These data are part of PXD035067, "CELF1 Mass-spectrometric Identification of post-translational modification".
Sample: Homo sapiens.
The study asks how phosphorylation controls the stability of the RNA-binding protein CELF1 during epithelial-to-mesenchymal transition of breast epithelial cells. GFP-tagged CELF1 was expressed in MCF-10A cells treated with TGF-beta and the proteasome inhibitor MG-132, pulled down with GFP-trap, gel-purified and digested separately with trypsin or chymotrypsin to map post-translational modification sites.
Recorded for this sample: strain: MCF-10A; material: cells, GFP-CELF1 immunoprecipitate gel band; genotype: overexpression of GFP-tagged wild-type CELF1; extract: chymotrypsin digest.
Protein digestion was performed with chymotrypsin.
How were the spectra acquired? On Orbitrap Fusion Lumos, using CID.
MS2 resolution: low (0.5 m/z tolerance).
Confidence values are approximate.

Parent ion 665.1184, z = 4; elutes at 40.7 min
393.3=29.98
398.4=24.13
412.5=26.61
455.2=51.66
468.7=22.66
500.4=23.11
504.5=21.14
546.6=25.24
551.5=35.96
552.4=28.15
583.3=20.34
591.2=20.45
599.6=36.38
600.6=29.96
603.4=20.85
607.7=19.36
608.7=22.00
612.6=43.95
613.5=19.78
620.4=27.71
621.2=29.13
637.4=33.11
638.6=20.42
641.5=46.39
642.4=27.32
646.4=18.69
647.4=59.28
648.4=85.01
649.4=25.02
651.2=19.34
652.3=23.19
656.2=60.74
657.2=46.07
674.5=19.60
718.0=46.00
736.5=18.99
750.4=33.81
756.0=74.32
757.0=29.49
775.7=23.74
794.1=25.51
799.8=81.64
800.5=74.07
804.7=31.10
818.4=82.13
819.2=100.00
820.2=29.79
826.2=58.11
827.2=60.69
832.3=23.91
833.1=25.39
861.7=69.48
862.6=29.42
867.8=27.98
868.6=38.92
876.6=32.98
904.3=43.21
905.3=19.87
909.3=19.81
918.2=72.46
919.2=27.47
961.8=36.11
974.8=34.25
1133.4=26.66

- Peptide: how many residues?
  Peptide length = 25 residues.

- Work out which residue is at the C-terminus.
  It is phenylalanine (F).

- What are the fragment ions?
  - y(3) +VKF, 393.3
- y(5) +ED, 637.4
- y(6) +V, 736.5
- y(13)(2+), 718.0
- y(14)(2+) +D, 775.7
- y(15)(2+) +T, 826.2
- y(16)(2+) +A, 861.7
- y(17)(2+) +I, 918.2
- y(18)(2+) +L, 974.8
- b(5), 500.4
- b(8)(2+) +PIL, 412.5
- b(9)(2+) +I, 468.7
- b(10)(2+) +A, 504.5
- b(16)(2+), 819.2
- b(18)(2+) +GL, 904.3
- b(19)(2+) +D, 961.8
- b(19)(3+), 641.5
- b(22)(2+) +VED, 1133.4
- b(22)(3+), 756.0
- y(5)-NH3, 620.4
- b(12)-H2O(2+) or b(18)(3+), 603.4
- b(12)(2+) or y(17)(3+), 612.6

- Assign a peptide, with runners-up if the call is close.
  RSGKAPILIATDVASRGLDVEDVKF
Probability: 0.99

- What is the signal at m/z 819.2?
  m/z: 819.2 | Ion: b(16)(2+) | Description: the first 16 residues (RSGKAPILIATDVASR), charge 2+